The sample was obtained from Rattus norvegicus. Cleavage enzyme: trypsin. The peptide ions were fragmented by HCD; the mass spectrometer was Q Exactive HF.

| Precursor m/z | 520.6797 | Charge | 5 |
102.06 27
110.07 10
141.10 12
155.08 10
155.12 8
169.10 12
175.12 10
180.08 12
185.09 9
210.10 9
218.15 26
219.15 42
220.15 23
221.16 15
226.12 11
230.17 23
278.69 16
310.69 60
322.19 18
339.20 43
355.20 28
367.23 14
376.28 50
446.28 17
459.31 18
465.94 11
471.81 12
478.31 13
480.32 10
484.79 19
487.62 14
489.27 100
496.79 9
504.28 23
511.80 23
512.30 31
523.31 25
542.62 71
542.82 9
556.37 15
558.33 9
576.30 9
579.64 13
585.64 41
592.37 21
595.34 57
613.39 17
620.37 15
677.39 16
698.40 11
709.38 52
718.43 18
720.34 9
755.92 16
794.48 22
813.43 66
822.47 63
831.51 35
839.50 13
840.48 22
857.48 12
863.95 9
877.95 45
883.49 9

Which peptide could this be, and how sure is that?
{"(+229.16)-K(+229.16)RPDEVPDDDEPAGPM(+15.99)K(+229.16)": "confident"}

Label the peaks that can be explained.
376.28 = y1, 523.31 = y2, 620.37 = y3, 310.69 = y3++, 677.39 = y4, 339.20 = y4++, 478.31 = b4++, 592.37 = b6++, 698.40 = b8++, 465.94 = b8+++, 755.92 = b9++, 504.28 = b9+++, 813.43 = b10++, 542.62 = b10+++, 877.95 = b11++, 585.64 = b11+++, 459.31 = y2-CH4SO, 556.37 = y3-CH4SO, 278.69 = y3-CH4SO++, 613.39 = y4-CH4SO, 226.12 = PAG internal, 102.06 = immonium E, 230.17 = intact tag

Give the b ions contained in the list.
b4, b6, b8, b9, b10 and b11.

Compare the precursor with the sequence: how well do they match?
With a calculated m/z of 520.6786, the error comes to +2.0 ppm.

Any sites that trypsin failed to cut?
Yes: after K1 (1 in all).